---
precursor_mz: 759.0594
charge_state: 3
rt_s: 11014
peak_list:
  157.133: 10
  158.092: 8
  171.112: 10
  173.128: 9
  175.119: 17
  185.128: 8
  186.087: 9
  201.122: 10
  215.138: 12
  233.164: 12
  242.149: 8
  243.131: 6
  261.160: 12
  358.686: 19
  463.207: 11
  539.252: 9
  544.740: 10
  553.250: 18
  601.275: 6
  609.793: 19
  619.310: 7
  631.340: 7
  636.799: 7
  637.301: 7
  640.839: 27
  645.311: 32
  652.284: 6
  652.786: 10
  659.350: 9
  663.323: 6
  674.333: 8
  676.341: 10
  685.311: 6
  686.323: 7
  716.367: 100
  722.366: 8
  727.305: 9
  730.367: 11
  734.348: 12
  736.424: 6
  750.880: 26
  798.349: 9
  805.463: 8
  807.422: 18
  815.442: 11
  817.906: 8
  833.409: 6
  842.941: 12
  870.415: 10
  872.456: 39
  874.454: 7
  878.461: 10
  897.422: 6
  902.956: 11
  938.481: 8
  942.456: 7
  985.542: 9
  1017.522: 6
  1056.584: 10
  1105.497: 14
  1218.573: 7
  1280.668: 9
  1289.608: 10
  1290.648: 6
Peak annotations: y1-NH3+ 158.09 | y1+ 175.12 | a2+ 233.16 | internal AIG 242.15 | b2+ 261.16 | y6+ 619.31 | y12++ 640.84 | b6-NH3+ 645.31 | y7+ 676.34 | y13++ 722.37 | y14++ 750.88 | y15++ 807.42 | y16++ 842.94 | y8+ 870.42 | y17++ 878.46 | y12+ 1280.67
Suggested sequence: FLMQAAIGYPLTVH[+57.0215]GTGGQTR (very likely)
Theoretical neutral mass: 2274.1579 Da
Mass error: -0.7 ppm
Explained intensity: 29%
Backbone bonds with an ion: 11 of 20
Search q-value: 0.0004
Observed mass: 2274.156 Da

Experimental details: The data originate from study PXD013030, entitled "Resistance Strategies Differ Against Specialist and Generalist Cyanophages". Digestion: trypsin. Peptides were fragmented with HCD and the spectra were recorded on Q Exactive.